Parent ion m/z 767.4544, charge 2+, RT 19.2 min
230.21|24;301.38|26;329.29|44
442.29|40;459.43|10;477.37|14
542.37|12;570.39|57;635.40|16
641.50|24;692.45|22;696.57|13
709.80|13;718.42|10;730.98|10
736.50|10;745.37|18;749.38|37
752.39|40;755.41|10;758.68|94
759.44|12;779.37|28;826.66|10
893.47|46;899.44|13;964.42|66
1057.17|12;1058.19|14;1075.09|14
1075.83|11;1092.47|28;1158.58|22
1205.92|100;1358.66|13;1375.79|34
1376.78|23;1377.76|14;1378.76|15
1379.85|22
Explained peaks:
y2+ +TK(tmt): 477.37
y4+ +SA: 635.40
y5+ +G: 692.45
y6+ +S: 779.37
y7+ +N: 893.47
y8+ +A: 964.42
y9+ +Q: 1092.47
y10+ +L: 1205.92
b1+ +(tmt)-V: 329.29
b2+ +L: 442.29
b3+ +Q: 570.39
b4+ +A: 641.50
b5+ +N: 755.41
b7+ +SG: 899.44
b10+ +SAT: 1158.58
a1+: 301.38
a3+: 542.37
parent-H2O++: 758.68
Match: (tmt)-VLQANSGSATK(tmt)
Est. probability: 0.99
Modifications: a TMT 6/10/11-plex tag on the N-terminus and a TMT 6/10/11-plex tag on K11; Monoisotopic mass: 1532.8928 Da; Matched intensity: 64%; Backbone bonds with an ion: 9 of 10; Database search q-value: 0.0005; Protein's organism: Mus musculus; Order not fixed by the main ion series: S8-A9

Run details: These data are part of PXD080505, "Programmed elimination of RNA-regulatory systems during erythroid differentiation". The study covers Homo sapiens and Mus musculus. Sample conditions: material: sorted blood reticulocytes; method: TMT multiplexed, SPS-MS3 with FAIMS; fraction: BPRP fraction 11. Proteins were proteolysed with trypsin. Fragmentation | CID. The fragment scans are low resolution (about ±0.5 m/z).